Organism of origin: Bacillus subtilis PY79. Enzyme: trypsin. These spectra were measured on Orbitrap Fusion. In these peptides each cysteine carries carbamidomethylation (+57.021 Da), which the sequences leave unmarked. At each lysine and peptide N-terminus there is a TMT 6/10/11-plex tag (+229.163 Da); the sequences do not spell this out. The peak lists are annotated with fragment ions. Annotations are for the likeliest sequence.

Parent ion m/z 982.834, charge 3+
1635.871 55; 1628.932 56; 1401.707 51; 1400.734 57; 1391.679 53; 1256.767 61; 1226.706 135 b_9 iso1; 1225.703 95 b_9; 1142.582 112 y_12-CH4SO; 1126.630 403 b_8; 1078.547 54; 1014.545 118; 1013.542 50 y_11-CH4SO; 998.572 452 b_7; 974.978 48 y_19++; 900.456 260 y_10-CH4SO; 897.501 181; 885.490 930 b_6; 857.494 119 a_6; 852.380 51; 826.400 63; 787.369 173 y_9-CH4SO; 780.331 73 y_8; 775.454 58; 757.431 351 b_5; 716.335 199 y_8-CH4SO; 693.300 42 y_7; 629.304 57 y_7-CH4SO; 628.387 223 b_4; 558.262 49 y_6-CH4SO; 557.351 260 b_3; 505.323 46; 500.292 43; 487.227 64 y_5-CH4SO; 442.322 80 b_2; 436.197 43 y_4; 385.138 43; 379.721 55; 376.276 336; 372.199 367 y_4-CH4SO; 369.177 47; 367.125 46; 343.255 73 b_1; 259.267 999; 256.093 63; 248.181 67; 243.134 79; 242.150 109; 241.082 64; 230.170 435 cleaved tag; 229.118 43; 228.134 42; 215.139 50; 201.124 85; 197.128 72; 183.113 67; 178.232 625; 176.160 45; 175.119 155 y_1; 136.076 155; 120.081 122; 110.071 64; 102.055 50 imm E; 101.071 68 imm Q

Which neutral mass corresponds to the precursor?
The expression (m/z − 1.00728) × 3 evaluates to 2945.480 Da.

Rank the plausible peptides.
IVDAEQLQVEEGSLEIIASAADGGM(+15.99)R (confidence 99%)

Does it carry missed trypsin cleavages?
It has none.

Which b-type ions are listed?
b1, b2, b3, b4, b5, b6, b7, b8 and b9.